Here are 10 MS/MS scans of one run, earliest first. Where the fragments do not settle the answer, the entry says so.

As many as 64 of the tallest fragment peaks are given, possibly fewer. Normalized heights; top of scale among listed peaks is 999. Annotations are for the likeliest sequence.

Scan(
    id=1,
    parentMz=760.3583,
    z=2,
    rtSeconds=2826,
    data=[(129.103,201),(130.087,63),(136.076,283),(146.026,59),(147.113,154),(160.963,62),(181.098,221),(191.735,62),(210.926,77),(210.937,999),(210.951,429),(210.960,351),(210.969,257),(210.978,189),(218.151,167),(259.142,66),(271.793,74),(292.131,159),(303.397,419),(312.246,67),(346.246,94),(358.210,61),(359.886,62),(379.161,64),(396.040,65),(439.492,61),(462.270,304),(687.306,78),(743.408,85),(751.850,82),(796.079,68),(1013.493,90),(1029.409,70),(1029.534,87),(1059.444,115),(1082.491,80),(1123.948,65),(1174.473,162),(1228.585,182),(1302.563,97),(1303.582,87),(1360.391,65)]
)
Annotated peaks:
y1 +K	147.113
y2 +A	218.151
y3 +K	346.246
y10	1013.493
y12 +SQ	1228.585
b2 +YQ	292.131
b3 +S	379.161
b10	1059.444
b11 +D	1174.473
b12 +K	1302.563
b13++ +A	687.306
y1-H2O	129.103
y1-NH3	130.087
prec-NH3++	751.850
imm. Y	136.076
Candidate: YQSQLSSAGDDKAK with a sodium ion in place of a proton (+21.982 Da); the site is not settled
Posterior probability: 0.90
Precursor neutral mass: 1518.702 Da

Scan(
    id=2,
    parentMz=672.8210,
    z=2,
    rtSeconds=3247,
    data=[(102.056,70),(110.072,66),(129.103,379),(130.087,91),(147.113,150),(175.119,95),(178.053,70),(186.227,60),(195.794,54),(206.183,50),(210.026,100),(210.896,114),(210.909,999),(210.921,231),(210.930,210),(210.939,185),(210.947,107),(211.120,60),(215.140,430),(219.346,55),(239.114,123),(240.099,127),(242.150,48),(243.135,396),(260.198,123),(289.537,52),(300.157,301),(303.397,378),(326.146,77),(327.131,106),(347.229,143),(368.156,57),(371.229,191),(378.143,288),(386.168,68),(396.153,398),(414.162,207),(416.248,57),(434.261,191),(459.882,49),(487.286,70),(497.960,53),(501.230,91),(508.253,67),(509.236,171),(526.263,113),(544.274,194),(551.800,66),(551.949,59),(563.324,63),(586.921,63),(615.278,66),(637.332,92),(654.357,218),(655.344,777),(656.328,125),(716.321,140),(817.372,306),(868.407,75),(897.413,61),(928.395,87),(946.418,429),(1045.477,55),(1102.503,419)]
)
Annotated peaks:
y1 +K	147.113
y4 +ED[-18.0106]Q	501.230
y5 +N	615.278
y6 +T	716.321
y7 +T	817.372
y8 +E	946.418
y9 +V	1045.477
y10 +G	1102.503
b2 +LE	243.135
b3 +G	300.157
y1-H2O	129.103
y1-NH3	130.087
y8-H2O	928.395
a2	215.140
imm. E	102.056
Candidate: LEGVETTNED[-18.0106]QK
Posterior probability: 0.65
Alternative assignments: LEGVETTNE[-18.0106]DQK 0.20
Too few site-determining ions to place the modification firmly.
Precursor neutral mass: 1343.627 Da

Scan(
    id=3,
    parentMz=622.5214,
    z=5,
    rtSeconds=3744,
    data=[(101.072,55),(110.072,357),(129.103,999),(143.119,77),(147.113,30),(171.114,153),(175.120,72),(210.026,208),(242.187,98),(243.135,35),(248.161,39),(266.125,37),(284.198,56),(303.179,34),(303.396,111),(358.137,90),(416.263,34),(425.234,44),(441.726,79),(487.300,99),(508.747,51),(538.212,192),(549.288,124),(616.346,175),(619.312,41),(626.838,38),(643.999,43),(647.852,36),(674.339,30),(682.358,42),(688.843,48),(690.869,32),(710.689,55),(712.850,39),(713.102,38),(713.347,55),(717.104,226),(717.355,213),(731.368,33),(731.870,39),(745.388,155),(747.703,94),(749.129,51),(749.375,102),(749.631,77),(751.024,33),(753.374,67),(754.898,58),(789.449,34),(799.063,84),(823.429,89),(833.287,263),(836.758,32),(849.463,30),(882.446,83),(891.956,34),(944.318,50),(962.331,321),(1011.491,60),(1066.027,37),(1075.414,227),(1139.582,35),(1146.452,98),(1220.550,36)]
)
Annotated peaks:
y1 +R	175.120
y2 +Q	303.179
y3 +I	416.263
y4 +A	487.300
y5 +E	616.346
y6 +E	745.388
y7 +H	882.446
y7++	441.726
y8 +E	1011.491
y9 +K	1139.582
y10++ +I	626.838
y11++ +Q	690.869
y12++ +Q	754.898
y13++ +H	823.429
y13+++	549.288
y14++ +H	891.956
y15+++ +F	643.999
y17+++ +AE	710.689
y18+++ +Q	753.374
y19+++ +H	799.063
y20+++ +I	836.758
b2 +LK	242.187
b7	849.463
b7++	425.234
b12++	731.368
y11-NH3++	682.358
internal-NDQ	358.137
imm. Q	101.072
imm. H	110.072
b12++ iso1	731.870
Candidate: LKNDQIHQAEFHHQQIKEHEEAIQR isolated at M+2
Posterior probability: 0.98
Theoretical neutral mass: 3105.5493 Da | Intensity explained: 35% | Bond coverage: 20 of 24 | Precursor neutral mass: 3107.571 Da (M+2 peak)

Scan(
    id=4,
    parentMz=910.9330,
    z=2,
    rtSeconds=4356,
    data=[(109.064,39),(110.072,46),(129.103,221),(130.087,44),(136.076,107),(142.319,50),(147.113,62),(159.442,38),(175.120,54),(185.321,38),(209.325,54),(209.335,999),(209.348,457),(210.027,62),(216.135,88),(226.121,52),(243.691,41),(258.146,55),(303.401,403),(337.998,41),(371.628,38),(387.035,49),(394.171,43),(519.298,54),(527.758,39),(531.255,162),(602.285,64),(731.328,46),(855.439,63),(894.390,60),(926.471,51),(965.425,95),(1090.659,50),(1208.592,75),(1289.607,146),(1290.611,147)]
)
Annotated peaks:
y1 +K	147.113
y4 +YYE	602.285
y5 +E	731.328
y6 +Y	894.390
y7 +A	965.425
y10 +PQV	1289.607
b6	531.255
b9 +PQV	855.439
b10 +A	926.471
y1-H2O	129.103
y1-NH3	130.087
y2-H2O	258.146
imm. Y	136.076
y10 iso1	1290.611
Candidate: SGSKGNPQVAYEYYEK isolated at M+1
Posterior probability: 0.90
Theoretical neutral mass: 1818.8424 Da | Intensity explained: 32% | Bond coverage: 6 of 15 | Precursor neutral mass: 1819.851 Da (M+1 peak)

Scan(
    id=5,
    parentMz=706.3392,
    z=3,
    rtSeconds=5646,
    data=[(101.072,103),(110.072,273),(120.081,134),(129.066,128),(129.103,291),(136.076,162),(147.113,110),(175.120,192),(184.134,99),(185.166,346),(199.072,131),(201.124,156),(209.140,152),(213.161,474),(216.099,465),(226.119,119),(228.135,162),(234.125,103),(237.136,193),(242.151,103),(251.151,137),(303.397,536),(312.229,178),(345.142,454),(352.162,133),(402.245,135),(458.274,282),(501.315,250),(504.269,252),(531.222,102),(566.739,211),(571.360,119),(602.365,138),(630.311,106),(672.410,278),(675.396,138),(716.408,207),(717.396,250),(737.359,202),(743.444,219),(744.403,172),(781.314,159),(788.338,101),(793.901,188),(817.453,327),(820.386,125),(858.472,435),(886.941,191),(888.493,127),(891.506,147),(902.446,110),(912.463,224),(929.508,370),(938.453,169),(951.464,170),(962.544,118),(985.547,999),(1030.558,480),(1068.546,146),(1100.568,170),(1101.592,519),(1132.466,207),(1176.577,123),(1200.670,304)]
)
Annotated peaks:
y1 +R	175.120
y5	602.365
y6 +N	716.408
y7 +T	817.453
y8 +A	888.493
y9 +P	985.547
y10 +D	1100.568
y13++ +D[+21.9819]VH	737.359
y14++ +I	793.901
y15++ +W	886.941
y16++ +E	951.464
b2 +TN	216.099
b3 +E	345.142
b4 +W	531.222
b6 +ID[+21.9819]	781.314
b9 +VHD	1132.466
b9++	566.739
b2-NH3	199.072
internal-VHD	352.162
imm. Q	101.072
imm. H	110.072
Candidate: TNEWIDVHDPATNQVVTR and a sodium ion in place of a proton (+21.982 Da), position not fixed by the fragments
Posterior probability: 0.90
Precursor neutral mass: 2115.996 Da

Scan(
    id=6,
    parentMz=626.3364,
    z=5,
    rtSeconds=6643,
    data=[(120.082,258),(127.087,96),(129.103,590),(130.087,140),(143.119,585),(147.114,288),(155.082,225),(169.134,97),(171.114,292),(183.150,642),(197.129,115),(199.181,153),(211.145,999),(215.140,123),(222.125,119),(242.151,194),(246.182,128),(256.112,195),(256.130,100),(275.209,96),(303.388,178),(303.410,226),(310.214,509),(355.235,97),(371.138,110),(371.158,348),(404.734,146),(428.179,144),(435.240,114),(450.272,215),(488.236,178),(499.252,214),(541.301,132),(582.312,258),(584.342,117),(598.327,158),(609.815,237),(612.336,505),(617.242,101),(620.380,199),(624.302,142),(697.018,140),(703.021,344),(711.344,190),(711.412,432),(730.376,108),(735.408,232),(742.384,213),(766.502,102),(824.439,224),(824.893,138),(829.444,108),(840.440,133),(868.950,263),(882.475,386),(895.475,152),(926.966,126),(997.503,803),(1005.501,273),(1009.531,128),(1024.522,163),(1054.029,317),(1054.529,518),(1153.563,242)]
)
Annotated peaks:
y1 +K	147.114
y2 +K	275.209
y3 +C[+57.0215]	435.240
y4 +F	582.312
y6 +LE	824.439
y7 +A	895.475
y8 +E	1024.522
y9 +E	1153.563
y12++ +TTK	742.384
y14++ +PV	840.440
y15++ +G	868.950
y18++ +GTD	1005.501
y19++ +P	1054.029
y19+++	703.021
b2 +VA	171.114
b3 +A	242.151
b4 +I	355.235
b7 +EAG	612.336
b8 +V	711.412
y1-H2O	129.103
y1-NH3	130.087
a2	143.119
a7	584.342
internal-PGT	256.130
internal-VPI	310.214
internal-PGTD	371.158
internal-PGTDG	428.179
internal-TKEE	488.236
imm. F	120.082
y19++ iso1	1054.529
Candidate: VAAIEAGVPIVPGTDGPVTTKEEALEFC[+57.0215]KK isolated at M+1
Posterior probability: 0.99
Theoretical neutral mass: 3125.6319 Da | Intensity explained: 52% | Bond coverage: 18 of 29 | Precursor neutral mass: 3126.646 Da (M+1 peak)

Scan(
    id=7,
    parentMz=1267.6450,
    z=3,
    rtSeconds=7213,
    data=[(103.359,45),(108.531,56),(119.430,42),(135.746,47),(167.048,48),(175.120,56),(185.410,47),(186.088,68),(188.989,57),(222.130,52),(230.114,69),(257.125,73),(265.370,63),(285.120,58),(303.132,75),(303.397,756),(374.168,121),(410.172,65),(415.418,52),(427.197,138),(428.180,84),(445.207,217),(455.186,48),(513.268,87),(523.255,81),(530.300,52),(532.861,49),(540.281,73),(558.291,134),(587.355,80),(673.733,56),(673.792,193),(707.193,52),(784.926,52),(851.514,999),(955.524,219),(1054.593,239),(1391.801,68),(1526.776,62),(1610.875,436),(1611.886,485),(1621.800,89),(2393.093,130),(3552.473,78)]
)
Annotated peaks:
y1 +R	175.120
y8	851.514
y13	1391.801
y29++	1621.800
b3 +STN	303.132
b4 +A	374.168
b5 +A	445.207
b6 +L	558.291
b3-H2O	285.120
b5-H2O	427.197
b5-NH3	428.180
b6-H2O	540.281
internal-GTA	230.114
internal-NAA	257.125
Candidate: STNAALPTIYIEGTAHC[+57.0215]ANMYEPVKTDPPQLVAAR isolated at M+1
Posterior probability: 0.60
Precursor neutral mass: 3799.913 Da (M+1 peak)

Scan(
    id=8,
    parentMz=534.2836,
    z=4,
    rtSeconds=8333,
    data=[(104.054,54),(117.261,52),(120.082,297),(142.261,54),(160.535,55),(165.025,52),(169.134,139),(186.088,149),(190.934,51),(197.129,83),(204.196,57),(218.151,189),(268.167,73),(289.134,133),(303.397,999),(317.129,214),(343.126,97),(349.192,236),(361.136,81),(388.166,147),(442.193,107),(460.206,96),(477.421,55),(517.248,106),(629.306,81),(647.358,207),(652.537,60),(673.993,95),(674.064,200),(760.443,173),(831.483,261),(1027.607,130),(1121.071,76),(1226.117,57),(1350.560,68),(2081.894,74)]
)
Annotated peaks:
y2 +AK	218.151
y3 +M	349.192
y6 +LNA	647.358
y7 +L	760.443
y8 +A	831.483
y10 +PV	1027.607
b4	361.136
b5 +V	460.206
y5-NH3	517.248
b4-H2O	343.126
b5-H2O	442.193
internal-PV-CO	169.134
internal-NA	186.088
internal-PV	197.129
internal-PVA	268.167
internal-NAM	317.129
internal-NAMA	388.166
imm. M	104.054
imm. F	120.082
Candidate: SGDTVFAGGAAATPVALLNAMAK isolated at M+1
Posterior probability: 0.90
Theoretical neutral mass: 2132.0936 Da | Intensity explained: 56% | Bond coverage: 8 of 22 | Precursor neutral mass: 2133.105 Da (M+1 peak)

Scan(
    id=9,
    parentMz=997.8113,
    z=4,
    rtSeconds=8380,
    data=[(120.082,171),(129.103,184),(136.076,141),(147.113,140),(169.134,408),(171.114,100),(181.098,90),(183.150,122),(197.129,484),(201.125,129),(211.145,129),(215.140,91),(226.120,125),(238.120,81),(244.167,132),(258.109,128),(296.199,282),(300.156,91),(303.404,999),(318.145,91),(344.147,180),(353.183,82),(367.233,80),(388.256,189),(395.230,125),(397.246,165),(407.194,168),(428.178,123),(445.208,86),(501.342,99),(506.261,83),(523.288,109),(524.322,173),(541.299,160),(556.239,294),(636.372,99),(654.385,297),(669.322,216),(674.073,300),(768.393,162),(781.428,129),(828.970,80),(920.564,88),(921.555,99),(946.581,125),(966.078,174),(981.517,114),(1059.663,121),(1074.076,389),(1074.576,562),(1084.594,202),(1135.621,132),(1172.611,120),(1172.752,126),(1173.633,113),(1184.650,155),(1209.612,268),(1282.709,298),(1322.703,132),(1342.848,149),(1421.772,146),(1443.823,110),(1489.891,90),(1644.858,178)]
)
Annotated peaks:
y1 +K	147.113
y4 +GAL	388.256
y5 +L	501.342
y15	1644.858
y20++	1084.594
y22++ +VT	1184.650
y24++ +PV	1282.709
b3 +EIG	300.156
b5 +IQ	541.299
b6 +L	654.385
b11	1209.612
b12 +L	1322.703
b13 +V	1421.772
y1-H2O	129.103
y27-H2O++	1443.823
b4-H2O	395.230
b5-H2O	523.288
b6-H2O	636.372
a2	215.140
internal-VPV	296.199
internal-PVVT	397.246
internal-PQSD	428.178
internal-PLQGK	524.322
internal-PQSDQ	556.239
internal-PQSDQL	669.322
imm. Y	136.076
Candidate: EIGIQLPQSDQLVPVVTPLQGKPYNEENLNGILGALK isolated at M+3
Posterior probability: 0.90
Theoretical neutral mass: 3984.1572 Da | Intensity explained: 39% | Bond coverage: 12 of 36 | Precursor neutral mass: 3987.216 Da (M+3 peak)

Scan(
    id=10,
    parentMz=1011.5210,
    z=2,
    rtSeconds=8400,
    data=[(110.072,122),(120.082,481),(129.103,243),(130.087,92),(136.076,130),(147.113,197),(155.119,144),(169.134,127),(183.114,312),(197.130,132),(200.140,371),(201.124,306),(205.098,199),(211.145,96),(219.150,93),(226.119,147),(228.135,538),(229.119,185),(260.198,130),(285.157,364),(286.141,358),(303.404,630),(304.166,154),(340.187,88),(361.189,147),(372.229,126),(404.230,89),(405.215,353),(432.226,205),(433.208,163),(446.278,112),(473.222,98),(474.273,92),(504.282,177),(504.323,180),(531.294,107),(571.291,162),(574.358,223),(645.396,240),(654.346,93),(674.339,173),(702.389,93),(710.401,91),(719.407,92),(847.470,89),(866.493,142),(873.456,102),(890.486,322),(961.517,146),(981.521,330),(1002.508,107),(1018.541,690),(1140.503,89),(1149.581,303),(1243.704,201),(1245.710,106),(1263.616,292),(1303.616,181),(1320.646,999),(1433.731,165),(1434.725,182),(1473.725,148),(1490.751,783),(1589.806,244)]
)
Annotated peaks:
y1 +K	147.113
y2 +I	260.198
y5 +SNL	574.358
y6 +A	645.396
y8 +NM	890.486
y9 +A	961.517
y10 +G	1018.541
y11 +M	1149.581
y12 +N	1263.616
y13 +G	1320.646
y14 +L	1433.731
y15 +G	1490.751
b2 +NI	228.135
b3 +G	285.157
b4 +F	432.226
b5 +V	531.294
y1-H2O	129.103
y1-NH3	130.087
y8-NH3	873.456
y13-NH3	1303.616
y15-NH3	1473.725
b6-NH3	571.291
a2	200.140
a4	404.230
prec-NH3++	1002.508
internal-GF	205.098
internal-GFV	304.166
internal-GFVG	361.189
imm. F	120.082
y14 iso1	1434.725
Candidate: NIGFVGLGNMGANMASNLIK isolated at M+1
Posterior probability: 0.85
Theoretical neutral mass: 2020.0234 Da | Intensity explained: 59% | Bond coverage: 15 of 19 | Precursor neutral mass: 2021.027 Da (M+1 peak)

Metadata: The analysed material came from Drosophila melanogaster. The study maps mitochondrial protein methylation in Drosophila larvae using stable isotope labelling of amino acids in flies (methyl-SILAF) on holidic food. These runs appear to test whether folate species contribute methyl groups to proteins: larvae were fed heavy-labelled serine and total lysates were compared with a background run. The proteins underwent trypsin digestion. Frag. method: HCD.